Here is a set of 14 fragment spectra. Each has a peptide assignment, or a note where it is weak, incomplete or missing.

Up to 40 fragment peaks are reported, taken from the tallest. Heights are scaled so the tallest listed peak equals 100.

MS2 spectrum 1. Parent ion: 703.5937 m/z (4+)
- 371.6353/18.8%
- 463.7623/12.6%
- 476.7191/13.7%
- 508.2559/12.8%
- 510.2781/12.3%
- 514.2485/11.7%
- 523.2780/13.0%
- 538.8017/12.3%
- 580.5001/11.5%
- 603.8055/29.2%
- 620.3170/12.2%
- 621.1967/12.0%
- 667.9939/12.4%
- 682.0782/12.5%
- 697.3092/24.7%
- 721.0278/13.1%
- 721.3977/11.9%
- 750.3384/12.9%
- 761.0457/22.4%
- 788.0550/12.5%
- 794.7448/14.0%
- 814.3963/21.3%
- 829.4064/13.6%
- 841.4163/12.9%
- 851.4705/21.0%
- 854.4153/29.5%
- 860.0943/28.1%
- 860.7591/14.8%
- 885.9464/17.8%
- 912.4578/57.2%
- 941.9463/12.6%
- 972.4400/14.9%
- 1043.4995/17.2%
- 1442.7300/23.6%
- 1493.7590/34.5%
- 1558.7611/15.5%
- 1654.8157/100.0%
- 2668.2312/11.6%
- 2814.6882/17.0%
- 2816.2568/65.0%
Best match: AYAEVHAAVMNPDNAYKDPESILHR (60%); or another sequence or form (40%)
Observed mass: 2810.346 Da
Annotation: 1654.82 y14; 912.46 b9; 1442.73 y12; 851.47 y7; 1043.50 b10; 972.44 b18-NH3^2; 941.95 y16-NH3^2; 538.80 y9-H2O^2

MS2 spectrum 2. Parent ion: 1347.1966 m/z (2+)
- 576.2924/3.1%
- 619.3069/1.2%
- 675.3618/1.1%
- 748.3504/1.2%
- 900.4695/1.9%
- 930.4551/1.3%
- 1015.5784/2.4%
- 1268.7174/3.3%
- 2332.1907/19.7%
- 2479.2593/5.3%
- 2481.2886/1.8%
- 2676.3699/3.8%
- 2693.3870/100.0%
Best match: TLFPGQGNNSYVFPGVALGVVAC[Carbamidomethyl]GLR (60%); or another sequence or form (40%)
Observed mass: 2692.379 Da
Annotation: 2693.39 prec; 2332.19 y23; 2479.26 y24; 1268.72 y13; 576.29 y5; 1015.58 y10; 675.36 y6

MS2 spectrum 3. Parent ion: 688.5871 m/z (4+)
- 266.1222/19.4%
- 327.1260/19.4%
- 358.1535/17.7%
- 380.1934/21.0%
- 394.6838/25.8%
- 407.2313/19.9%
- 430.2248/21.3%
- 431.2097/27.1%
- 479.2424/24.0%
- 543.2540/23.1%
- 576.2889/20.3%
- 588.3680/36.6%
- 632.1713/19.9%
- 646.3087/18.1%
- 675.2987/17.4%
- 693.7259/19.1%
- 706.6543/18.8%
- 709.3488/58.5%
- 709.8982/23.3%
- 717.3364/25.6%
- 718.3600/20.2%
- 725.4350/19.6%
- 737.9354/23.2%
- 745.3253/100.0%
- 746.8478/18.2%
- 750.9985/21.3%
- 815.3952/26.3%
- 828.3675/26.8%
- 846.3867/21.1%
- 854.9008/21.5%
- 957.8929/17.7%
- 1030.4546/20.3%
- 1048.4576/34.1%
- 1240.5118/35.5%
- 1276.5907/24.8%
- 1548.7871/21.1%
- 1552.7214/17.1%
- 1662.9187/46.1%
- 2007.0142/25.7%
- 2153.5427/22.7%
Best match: IHEYMATEDLIC[Carbamidomethyl]HLQGDHSLLQK (90%)
Monoisotopic mass: 2750.3156 Da | Observed mass: 2750.319 Da
Annotation: 745.33 b6; 709.35 y12-H2O^2; 588.37 y5; 828.37 b7-H2O; 2007.01 y17; 717.34 a6; 479.24 y12^3; 543.25 b4; 854.90 b14-H2O^2; 751.00 b19^3; 846.39 b7; 1548.79 y13; 380.19 b3; 718.36 y12^2; 725.44 y6

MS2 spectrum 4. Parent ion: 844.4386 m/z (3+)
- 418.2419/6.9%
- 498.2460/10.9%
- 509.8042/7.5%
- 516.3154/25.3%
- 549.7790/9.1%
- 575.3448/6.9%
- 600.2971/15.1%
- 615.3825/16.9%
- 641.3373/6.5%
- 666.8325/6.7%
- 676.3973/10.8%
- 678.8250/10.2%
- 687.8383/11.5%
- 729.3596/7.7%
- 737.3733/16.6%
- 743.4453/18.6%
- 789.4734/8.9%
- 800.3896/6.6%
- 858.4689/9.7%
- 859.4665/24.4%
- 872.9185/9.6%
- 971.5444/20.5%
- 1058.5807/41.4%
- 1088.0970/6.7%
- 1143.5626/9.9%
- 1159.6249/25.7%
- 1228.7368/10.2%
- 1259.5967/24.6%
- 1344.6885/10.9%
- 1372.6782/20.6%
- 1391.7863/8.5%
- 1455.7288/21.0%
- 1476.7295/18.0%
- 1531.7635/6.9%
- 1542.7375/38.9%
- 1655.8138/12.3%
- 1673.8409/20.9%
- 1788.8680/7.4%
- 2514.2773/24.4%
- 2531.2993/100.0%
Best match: DKNELKEIC[Carbamidomethyl]ELTSIDQVVLER (90%)
Monoisotopic mass: 2530.2949 Da | Observed mass: 2530.294 Da
Annotation: 2531.30 prec; 1058.58 y9; 1542.74 b13-H2O; 1159.62 y10; 516.32 y4; 1259.60 b10; 1455.73 b12-H2O; 1673.84 b14; 1372.68 b11; 971.54 y8; 743.45 y6; 615.38 y5; 737.37 b12^2; 600.30 b5; 1655.81 b14-H2O; 1344.69 a11; 858.47 y7; 1788.87 b15

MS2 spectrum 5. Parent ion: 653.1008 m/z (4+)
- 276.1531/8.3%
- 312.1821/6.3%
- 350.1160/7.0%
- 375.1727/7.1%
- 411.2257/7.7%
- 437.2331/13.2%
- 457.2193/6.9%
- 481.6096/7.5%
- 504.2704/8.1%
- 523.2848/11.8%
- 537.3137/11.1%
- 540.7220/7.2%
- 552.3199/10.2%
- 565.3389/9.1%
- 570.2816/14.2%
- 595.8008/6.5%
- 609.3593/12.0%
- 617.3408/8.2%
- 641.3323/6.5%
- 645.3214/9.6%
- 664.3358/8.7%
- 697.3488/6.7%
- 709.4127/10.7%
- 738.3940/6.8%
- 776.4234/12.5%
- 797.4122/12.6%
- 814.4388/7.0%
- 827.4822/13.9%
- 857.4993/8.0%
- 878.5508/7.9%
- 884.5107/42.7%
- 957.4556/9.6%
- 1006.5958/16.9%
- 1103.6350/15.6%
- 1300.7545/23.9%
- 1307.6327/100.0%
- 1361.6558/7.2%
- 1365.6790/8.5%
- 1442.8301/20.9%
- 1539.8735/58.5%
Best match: PQTDKQVC[Carbamidomethyl]IPPELPELLKQFTK (90%)
Monoisotopic mass: 2608.3935 Da | Observed mass: 2608.374 Da
Annotation: 1539.87 y13; 1442.83 y12; 1006.60 y8; 1103.64 y9; 570.28 b5; 797.41 b7; 523.28 y4; 552.32 y9^2; 957.46 b8; 481.61 y12^3; 697.35 b12^2

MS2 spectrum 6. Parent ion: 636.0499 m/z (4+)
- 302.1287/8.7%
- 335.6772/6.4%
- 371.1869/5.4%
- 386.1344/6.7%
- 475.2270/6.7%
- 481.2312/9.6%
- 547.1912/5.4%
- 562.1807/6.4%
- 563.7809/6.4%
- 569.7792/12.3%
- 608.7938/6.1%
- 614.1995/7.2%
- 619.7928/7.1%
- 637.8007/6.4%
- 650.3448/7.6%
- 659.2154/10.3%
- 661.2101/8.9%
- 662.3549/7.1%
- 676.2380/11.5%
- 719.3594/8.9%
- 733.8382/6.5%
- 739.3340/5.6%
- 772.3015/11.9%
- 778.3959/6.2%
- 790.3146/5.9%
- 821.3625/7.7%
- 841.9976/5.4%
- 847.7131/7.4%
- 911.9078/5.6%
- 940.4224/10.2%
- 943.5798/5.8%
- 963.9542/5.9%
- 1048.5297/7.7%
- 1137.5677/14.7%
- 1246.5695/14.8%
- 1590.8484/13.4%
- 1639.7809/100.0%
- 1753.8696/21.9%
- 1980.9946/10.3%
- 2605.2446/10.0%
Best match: WDEMNILTTYHPADKDYGLMK (60%); or another sequence or form (40%)
Observed mass: 2540.170 Da
Annotation: 1639.78 y14; 1137.57 y10; 772.30 b6-NH3; 676.24 b5; 659.22 b5-NH3; 719.36 y12^2

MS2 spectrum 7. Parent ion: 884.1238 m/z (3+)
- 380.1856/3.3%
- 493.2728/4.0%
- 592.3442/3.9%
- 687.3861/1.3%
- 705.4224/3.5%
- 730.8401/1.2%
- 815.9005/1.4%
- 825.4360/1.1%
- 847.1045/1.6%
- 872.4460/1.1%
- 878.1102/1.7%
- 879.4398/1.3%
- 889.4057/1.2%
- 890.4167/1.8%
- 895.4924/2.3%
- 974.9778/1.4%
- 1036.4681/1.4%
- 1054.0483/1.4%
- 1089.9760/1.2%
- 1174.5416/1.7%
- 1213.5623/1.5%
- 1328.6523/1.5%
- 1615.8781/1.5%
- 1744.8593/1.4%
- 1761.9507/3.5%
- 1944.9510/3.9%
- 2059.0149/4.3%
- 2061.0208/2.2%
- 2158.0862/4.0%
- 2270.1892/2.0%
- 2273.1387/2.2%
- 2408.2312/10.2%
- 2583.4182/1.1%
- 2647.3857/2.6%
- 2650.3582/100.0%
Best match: LEHLVLSDIGLSSIHFPDAEIGC[Carbamidomethyl]K (90%)
Monoisotopic mass: 2649.3472 Da | Observed mass: 2649.350 Da
Annotation: 2650.36 prec; 2408.23 y22; 2059.01 y19; 2158.09 y20; 493.27 b4; 592.34 b5; 1761.95 b16; 705.42 b6; 380.19 b3; 878.11 prec-H2O^3; 1036.47 y9; 815.90 y15^2; 730.84 y13^2; 889.41 y8; 872.45 y16^2

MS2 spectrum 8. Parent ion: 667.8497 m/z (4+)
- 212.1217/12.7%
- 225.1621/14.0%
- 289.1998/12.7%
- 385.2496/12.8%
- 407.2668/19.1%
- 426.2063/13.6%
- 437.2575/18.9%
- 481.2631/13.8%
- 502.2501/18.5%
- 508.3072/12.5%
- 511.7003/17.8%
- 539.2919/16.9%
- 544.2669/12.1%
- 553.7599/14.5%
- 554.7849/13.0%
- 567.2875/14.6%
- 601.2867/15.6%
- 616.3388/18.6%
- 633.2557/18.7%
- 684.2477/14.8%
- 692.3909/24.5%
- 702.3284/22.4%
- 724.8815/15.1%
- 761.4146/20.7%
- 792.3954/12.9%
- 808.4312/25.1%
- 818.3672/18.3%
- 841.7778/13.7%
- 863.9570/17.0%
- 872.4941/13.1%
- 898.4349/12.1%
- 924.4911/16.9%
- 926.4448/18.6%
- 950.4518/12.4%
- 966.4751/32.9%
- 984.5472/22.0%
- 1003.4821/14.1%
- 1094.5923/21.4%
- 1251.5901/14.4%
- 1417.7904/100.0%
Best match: FTISDHPQPIDPLLKNC[Carbamidomethyl]IGDFLK (90%)
Monoisotopic mass: 2667.3731 Da | Observed mass: 2667.370 Da
Annotation: 1417.79 y12; 966.48 y8; 692.39 y6; 984.55 y17^2; 407.27 y3; 926.44 b8; 1251.59 b11

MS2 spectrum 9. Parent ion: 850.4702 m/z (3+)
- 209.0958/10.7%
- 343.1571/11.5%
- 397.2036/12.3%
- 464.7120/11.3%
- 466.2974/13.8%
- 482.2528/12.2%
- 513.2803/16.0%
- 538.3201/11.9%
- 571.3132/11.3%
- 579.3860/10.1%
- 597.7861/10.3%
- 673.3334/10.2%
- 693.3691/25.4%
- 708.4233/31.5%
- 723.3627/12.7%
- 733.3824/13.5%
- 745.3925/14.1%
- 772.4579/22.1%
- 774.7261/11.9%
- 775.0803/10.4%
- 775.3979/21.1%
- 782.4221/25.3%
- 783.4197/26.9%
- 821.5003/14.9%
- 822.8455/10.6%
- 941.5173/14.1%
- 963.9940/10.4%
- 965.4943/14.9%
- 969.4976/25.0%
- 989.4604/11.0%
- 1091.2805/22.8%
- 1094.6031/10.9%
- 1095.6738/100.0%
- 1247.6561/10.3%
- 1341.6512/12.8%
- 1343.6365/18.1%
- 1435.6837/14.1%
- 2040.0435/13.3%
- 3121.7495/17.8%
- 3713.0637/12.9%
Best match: HIVYPTAWMNQLPLLAAIEIQK (60%); or another sequence or form (40%)
Observed mass: 2548.389 Da
Annotation: 1095.67 y10; 693.37 b6-H2O; 782.42 b7; 772.46 y7; 513.28 b4; 1341.65 b11; 579.39 int. PLLAAI

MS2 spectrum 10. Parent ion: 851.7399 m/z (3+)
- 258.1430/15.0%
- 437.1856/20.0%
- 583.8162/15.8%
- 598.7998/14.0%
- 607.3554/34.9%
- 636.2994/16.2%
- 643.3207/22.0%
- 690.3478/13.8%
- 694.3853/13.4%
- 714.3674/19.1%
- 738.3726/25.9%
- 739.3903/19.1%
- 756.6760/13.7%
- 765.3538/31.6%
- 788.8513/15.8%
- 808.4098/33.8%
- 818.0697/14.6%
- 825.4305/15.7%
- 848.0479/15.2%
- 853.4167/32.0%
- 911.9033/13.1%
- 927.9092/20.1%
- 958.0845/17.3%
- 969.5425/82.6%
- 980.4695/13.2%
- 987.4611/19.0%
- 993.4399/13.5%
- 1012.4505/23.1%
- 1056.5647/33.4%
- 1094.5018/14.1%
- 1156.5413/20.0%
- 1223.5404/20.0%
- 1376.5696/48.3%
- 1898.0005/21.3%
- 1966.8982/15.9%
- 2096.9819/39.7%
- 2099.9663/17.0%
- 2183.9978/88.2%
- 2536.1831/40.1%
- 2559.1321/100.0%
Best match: AGLQSLETSGHLEDDFDMFALTR (80%); or QLERSGRFGGNPGGFGNQGGFGNSR (5%); or another sequence or form (15%)
The fragments do not clearly separate these candidates.
Observed mass: 2552.198 Da
Annotation for the first candidate: 2184.00 y19; 2096.98 y18; 607.36 y5; 853.42 y7; 927.91 y16^2; 1156.54 y20^2

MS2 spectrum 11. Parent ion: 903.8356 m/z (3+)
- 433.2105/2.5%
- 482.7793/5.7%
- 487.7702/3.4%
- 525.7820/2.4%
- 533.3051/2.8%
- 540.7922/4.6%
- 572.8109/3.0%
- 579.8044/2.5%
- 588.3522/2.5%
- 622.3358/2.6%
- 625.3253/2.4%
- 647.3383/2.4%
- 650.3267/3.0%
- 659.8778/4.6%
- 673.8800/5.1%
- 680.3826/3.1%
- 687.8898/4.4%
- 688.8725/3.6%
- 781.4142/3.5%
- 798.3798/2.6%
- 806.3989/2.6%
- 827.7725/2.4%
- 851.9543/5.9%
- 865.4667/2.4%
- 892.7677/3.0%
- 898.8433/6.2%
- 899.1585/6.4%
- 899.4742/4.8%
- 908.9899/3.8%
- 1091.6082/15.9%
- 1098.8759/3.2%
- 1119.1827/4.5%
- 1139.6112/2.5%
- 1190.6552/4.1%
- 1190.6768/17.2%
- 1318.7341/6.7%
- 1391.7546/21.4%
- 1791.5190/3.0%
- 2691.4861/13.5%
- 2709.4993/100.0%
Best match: HSPRC[Carbamidomethyl]KIIVVSNPVDILTFVTWK (90%)
Monoisotopic mass: 2708.4836 Da | Observed mass: 2708.485 Da
Annotation: 1391.75 b12; 1190.68 b10; 1091.61 b9; 1318.73 y11; 851.95 b15^2; 659.88 y11^2; 781.41 y6; 487.77 b8-H2O^2; 680.38 y5; 533.31 y4

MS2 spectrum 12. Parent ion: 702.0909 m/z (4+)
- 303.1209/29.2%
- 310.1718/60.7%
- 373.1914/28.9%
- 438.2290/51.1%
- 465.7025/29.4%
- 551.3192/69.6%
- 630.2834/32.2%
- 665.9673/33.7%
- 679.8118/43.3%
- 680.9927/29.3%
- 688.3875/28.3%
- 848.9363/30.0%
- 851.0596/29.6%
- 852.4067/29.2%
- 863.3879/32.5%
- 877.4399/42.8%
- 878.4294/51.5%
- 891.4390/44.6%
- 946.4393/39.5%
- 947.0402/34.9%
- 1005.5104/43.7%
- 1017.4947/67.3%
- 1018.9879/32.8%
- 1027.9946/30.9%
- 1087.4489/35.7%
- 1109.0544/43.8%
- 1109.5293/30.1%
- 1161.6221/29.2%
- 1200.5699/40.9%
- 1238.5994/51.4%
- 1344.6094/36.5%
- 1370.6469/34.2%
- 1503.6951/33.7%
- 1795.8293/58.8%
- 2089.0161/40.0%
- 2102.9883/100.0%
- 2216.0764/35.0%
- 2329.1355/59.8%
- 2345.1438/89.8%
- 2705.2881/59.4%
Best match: VTMEQLATVHHEMGHVQYYLQYK (90%)
Monoisotopic mass: 2804.3414 Da | Observed mass: 2804.334 Da
Annotation: 2345.14 y19; 551.32 y4; 310.17 y2; 438.23 y3; 1109.05 y18^2; 1005.51 y7; 877.44 y6

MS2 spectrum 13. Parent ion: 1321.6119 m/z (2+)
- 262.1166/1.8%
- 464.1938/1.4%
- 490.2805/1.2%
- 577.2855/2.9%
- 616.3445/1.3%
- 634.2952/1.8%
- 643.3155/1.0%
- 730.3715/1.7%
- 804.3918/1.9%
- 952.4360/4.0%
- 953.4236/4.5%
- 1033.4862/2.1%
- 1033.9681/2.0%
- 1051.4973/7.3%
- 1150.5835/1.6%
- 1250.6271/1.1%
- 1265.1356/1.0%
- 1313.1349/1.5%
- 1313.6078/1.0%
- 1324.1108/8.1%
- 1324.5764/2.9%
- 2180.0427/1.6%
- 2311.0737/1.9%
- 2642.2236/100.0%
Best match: NFAMIGLGC[Carbamidomethyl]GEGGEVVVTDMDTIEK (90%)
Monoisotopic mass: 2641.2074 Da | Observed mass: 2641.209 Da
Annotation: 2642.22 prec; 1051.50 y9; 952.44 y8; 577.29 b5; 1033.49 y20^2; 804.39 b8; 634.30 b6; 262.12 b2; 730.37 b7-NH3; 1150.58 y10; 464.19 b4; 490.28 y4

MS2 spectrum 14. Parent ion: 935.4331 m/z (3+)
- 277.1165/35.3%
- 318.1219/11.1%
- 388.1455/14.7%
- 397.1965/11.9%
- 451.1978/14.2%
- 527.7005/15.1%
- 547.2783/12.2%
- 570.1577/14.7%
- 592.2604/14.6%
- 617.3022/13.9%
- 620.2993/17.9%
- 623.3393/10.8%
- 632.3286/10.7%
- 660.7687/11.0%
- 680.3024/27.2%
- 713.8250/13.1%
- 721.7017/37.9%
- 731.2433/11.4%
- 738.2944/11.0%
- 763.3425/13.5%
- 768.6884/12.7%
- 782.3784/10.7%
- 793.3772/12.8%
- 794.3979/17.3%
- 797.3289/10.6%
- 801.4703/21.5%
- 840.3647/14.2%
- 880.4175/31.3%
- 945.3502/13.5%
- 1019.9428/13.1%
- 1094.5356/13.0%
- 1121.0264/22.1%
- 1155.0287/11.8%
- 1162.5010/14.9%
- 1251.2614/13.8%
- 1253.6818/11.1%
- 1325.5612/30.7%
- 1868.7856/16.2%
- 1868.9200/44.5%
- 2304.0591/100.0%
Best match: [Gln->pyro-Glu]-QIFEPGLGMEHC[Carbamidomethyl]DTLNVSLQM[Oxidation]GSNK (60%); or another sequence or form (40%)
Observed mass: 2803.277 Da
Annotation: 2304.06 y21; 880.42 y8; 680.30 y6; 793.38 y7; 547.28 y10^2; 397.20 y7^2

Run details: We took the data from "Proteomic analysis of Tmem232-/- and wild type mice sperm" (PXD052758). Sample organism: Mus musculus. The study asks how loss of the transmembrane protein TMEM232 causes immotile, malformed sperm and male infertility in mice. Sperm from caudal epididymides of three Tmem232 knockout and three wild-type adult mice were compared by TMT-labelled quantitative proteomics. Proteins were cut into peptides with trypsin. MS used: timsTOF Pro. Peaks come from MaxQuant's processed lists, in which most multiply charged fragments are given as 1+.